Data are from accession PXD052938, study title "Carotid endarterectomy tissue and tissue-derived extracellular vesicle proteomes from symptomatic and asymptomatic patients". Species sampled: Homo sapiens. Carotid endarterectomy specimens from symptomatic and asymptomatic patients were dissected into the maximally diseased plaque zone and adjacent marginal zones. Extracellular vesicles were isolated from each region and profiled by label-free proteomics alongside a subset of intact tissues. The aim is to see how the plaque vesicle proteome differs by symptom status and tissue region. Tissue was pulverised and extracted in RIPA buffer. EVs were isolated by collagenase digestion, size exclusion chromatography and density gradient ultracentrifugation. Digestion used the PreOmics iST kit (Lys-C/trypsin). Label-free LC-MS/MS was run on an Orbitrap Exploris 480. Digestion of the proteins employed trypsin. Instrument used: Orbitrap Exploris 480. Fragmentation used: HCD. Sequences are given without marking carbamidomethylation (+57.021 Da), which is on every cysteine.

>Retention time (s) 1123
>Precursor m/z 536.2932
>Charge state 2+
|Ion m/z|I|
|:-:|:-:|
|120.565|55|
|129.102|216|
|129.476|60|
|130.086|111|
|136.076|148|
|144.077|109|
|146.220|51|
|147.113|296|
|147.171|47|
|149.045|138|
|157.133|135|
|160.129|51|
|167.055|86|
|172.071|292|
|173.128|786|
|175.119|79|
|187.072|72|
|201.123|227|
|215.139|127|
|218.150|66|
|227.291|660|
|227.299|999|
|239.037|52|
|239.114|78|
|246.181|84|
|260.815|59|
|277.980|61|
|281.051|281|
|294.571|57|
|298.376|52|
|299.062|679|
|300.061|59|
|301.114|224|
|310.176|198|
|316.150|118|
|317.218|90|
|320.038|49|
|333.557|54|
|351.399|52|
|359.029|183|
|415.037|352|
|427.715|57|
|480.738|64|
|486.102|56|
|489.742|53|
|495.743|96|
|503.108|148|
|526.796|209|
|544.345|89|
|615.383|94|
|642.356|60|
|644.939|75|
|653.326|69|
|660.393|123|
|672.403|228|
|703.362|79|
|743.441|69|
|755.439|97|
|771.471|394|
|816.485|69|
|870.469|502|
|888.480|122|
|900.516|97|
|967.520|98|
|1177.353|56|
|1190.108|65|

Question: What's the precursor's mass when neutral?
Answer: The value is 1070.572 Da, the product of (m/z − 1.00728) and 2.

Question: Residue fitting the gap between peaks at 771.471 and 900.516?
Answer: Spacing 129.045 -> glutamate (E), residue mass 129.043.

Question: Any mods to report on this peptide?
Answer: No.

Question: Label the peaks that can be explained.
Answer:
mz,ion
771.471,y7
147.113,y1
172.071,b2
672.403,y6
301.114,b3
129.102,y1-H2O
130.086,y1-NH3
144.077,a2
900.516,y8
317.218,y3
544.345,y5
246.181,y2

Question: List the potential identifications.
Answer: NGEVQNLAVK
Certainty: 99%
Other candidates: none

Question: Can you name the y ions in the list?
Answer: y1, y2, y3, y5, y6, y7 and y8.

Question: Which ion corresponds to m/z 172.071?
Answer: Identity of m/z 172.071: b2 - the first 2 residues (NG), charge 1+.